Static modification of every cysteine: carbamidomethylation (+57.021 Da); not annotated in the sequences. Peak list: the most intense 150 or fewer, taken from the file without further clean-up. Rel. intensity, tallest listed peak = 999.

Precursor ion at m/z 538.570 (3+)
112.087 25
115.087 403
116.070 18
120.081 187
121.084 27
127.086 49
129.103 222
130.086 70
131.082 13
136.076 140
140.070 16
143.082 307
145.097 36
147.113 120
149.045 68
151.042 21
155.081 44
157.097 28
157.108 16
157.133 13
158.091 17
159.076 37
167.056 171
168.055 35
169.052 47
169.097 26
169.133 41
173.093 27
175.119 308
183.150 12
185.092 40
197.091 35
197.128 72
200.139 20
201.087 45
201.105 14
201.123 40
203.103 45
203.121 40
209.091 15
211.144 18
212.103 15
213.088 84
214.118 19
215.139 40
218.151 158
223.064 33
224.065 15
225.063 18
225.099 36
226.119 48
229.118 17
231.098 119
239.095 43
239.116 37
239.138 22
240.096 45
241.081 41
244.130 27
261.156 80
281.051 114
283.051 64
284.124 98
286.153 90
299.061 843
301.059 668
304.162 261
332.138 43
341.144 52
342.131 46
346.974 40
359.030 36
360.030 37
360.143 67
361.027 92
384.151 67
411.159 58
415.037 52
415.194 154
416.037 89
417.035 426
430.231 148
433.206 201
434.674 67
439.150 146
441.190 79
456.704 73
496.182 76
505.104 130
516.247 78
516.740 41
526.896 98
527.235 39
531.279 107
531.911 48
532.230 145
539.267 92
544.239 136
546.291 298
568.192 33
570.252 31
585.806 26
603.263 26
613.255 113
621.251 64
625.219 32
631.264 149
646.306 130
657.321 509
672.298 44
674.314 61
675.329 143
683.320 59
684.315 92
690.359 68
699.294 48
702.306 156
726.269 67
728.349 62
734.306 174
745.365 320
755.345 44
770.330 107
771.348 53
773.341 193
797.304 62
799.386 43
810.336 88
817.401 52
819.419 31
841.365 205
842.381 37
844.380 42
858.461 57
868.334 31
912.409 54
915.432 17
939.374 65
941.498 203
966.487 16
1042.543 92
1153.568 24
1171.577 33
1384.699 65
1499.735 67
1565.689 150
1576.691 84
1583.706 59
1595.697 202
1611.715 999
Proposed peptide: REEESAAAAEIEER, carrying an aluminium ion in place of three protons (+23.958 Da) at an undetermined site
Match probability: 0.90
Species: Enterobacter cloacae; Neutral mass: 1612.688 Da
Fragment annotation: 112.087 is imm. R-NH3, 157.108 is y1-H2O, 158.091 is y1-NH3, 175.119 is y1, 286.153 is b2, 304.162 is y2, 341.144 is y5-H2O 2+, 415.194 is b3, 433.206 is y3, 456.704 is y8 2+, 544.239 is b4, 546.291 is y4, 613.255 is b5-H2O, 631.264 is b5, 674.314 is a6, 699.294 is y5, 702.306 is b6, 770.330 is y6, 773.341 is b7, 841.365 is y7, 844.380 is b8, 912.409 is y8, 915.432 is b9

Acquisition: The biological material was derived from Enterobacter cloacae. Conditions of this sample: strain: ATCC 23355; material: cell lysate; extract: streptavidin enrichment of click-labelled proteins. The peptides result from digestion with trypsin. The measurements were made on Q Exactive Plus. The software merged each recognised isotope cluster into one peak at charge 1.